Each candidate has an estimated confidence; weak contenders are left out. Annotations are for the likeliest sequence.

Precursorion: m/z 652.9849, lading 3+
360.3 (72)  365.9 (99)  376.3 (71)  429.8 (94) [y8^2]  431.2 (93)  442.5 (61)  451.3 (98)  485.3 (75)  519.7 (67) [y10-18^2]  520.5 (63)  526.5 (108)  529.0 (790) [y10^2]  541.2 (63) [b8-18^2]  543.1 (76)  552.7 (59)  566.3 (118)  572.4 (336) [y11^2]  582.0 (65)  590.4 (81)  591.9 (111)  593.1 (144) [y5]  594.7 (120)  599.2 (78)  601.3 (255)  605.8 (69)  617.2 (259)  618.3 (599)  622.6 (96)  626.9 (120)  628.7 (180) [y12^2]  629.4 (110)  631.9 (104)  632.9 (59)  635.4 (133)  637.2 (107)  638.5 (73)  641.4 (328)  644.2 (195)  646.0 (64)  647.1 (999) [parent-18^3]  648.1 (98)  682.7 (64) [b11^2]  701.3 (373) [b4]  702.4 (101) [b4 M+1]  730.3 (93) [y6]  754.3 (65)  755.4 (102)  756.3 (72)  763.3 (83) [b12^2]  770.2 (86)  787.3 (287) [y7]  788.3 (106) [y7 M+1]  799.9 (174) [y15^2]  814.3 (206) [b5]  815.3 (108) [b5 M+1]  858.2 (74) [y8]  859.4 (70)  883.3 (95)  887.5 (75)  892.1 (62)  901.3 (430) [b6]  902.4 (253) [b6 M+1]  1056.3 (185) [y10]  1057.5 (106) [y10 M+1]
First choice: [TMT6plex]-ENVELSPTAGHC[Carbamidomethyl]NSGR
Reliability: 99%
Modifications: a TMT 6/10/11-plex tag on the N-terminus and carbamidomethylation on C12
Elemental formula: C76[13C]4H130N25[15N]O29S
Precursor mass error: +0.3 ppm
Share of listed intensity explained: 53%
From protein: Neurofibromin (Nf1, Q04690)
Observed mass: 1955.933 Da
Residues the ladder does not order: N2-E4, P7-T8, N13-R16

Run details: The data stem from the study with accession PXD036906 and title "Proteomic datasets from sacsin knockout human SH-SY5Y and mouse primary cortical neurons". Organism of origin: Mus musculus. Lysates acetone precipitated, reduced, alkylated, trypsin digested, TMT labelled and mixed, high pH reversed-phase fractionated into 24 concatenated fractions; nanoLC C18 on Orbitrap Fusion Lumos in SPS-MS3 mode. Proteolytic enzyme: trypsin. Fragmentation | CID. Fragment m/z values are accurate only to about 0.5.